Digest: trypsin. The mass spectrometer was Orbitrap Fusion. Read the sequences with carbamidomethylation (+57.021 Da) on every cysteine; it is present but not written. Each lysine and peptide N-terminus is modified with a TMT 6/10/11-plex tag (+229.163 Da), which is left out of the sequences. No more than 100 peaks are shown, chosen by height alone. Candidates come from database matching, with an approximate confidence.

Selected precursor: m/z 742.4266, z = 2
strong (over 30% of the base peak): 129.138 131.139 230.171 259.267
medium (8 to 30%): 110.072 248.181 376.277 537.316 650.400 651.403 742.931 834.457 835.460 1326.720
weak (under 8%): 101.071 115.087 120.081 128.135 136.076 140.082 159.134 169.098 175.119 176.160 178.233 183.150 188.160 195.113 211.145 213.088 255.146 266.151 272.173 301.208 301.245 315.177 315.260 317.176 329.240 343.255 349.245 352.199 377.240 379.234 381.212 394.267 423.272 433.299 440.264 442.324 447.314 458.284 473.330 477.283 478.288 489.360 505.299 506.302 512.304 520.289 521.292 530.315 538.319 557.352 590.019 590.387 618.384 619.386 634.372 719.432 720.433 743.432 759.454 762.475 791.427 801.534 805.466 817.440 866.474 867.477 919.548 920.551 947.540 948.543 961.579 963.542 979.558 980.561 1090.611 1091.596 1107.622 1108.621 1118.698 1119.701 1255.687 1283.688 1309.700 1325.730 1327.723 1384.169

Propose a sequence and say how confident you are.
1. FQLTDIPPAPR, probability 0.99

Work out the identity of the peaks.
129.138,tag reporter
230.171,intact tag
131.139,tag reporter
834.457,b5
650.400,y6
835.460,b5 M+1
537.316,y5
651.403,y6 M+1
505.299,b2
520.289,y5-NH3
377.240,b1
255.146,y2-NH3
947.540,b6
948.543,b6 M+1
120.081,imm. F
266.151,internal-PPA
175.119,y1
272.173,y2
618.384,b3
349.245,a1
538.319,y5 M+1
719.432,b4
866.474,y8
440.264,y4
590.387,a3
979.558,y9
867.477,y8 M+1
919.548,a6
521.292,y5-NH3 M+1
980.561,y9 M+1
1107.622,y10
128.135,tag reporter
506.302,b2 M+1
101.071,imm. Q
720.433,b4 M+1
619.386,b3 M+1
920.551,a6 M+1
379.234,internal-IPPA

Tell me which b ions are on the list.
b1, b2, b3, b4, b5 and b6.

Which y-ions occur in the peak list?
y1, y2, y4, y5, y6, y8, y9 and y10.

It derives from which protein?
Chaperone protein DnaK (dnaK, P17820), residues 427 to 437.

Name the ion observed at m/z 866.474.
The peak at m/z 866.474 comes from y8, that is, the last 8 residues (TDIPPAPR), charge 1+.